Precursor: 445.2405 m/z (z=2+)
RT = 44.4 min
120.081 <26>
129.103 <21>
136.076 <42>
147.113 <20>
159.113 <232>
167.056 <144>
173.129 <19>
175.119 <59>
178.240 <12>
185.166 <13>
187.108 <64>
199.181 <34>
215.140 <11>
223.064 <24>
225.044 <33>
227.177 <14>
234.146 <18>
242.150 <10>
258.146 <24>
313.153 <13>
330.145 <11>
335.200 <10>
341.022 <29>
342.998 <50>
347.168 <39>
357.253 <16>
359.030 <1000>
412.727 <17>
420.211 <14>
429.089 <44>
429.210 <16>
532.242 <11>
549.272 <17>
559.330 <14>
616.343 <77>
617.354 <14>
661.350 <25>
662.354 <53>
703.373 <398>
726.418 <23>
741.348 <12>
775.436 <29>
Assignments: 175.119 is y1 +R, 347.168 is y3 +GD, 616.343 is y6 +GIV, 703.373 is y7 +S, 187.108 is b2 +SV, 330.145 is y3-NH3, 429.210 is y4-NH3, 313.153 is b4-H2O, 159.113 is a2, 258.146 is internal SGI
Best hit: SVSGIVGDR
Confidence: 99%
Formula: C36H64N12O14 | Error: -0.1 ppm | Matched intensity: 34% | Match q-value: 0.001 | Source protein: NAD(P)-binding protein (dhs-12, G5EG13) | Position in protein: 74-82 | Organism: Caenorhabditis elegans

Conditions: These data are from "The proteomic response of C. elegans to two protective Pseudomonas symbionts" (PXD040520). The sample was sourced from Caenorhabditis elegans. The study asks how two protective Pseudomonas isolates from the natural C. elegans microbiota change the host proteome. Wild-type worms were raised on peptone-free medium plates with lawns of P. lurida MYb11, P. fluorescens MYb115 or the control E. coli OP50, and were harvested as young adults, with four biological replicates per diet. Recorded for this sample: material: whole body; genotype: wild type; treatment: Escherichia coli OP50 (control); time: 12 h post L4 (young adult); medium: peptone-free medium plates. Cleaved with trypsin. Data were collected with HCD fragmentation on Orbitrap Fusion Lumos.